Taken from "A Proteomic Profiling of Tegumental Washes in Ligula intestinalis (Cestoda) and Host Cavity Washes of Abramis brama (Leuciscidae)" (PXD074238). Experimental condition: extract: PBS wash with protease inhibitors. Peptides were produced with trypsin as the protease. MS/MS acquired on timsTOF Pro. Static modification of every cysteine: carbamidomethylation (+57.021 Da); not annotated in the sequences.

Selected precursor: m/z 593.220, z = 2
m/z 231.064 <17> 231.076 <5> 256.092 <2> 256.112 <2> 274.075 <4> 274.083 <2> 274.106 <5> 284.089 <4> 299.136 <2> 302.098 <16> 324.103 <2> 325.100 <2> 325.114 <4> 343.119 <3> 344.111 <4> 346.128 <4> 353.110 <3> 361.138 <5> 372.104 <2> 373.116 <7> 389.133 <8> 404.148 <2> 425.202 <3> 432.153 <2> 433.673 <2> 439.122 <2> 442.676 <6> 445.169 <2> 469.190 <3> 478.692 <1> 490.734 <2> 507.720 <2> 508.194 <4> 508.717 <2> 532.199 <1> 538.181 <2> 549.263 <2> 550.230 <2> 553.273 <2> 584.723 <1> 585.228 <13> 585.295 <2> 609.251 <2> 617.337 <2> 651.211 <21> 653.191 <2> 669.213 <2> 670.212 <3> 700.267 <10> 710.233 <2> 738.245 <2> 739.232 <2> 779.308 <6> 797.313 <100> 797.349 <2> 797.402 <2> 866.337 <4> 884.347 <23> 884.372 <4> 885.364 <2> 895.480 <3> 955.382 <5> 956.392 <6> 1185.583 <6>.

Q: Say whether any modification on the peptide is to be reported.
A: No modifications to list.

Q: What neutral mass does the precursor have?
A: A neutral mass of 1184.425 Da follows from (m/z − 1.00728) × 2.

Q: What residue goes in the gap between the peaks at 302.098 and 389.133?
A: Subtraction gives 87.035, which matches the residue mass of serine (S) (87.032).

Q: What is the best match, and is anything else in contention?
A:
- DDASPDCYDK - very high, 99%

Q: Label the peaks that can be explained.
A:
231.06 b2+
274.11 a3+
284.09 b3-H2O+
302.10 b3+
324.10 internal CY
361.14 a4+
373.12 internal PDC
389.13 b4+
425.20 y3+
433.67 y7-H2O++
442.68 y7++
469.19 y8-H2O++
585.23 y4+
651.21 internal PDCYD
700.27 y5+
779.31 y6-H2O+
797.31 y6+
866.34 y7-H2O+
884.35 y7+
955.38 y8+
956.39 y8+ 13C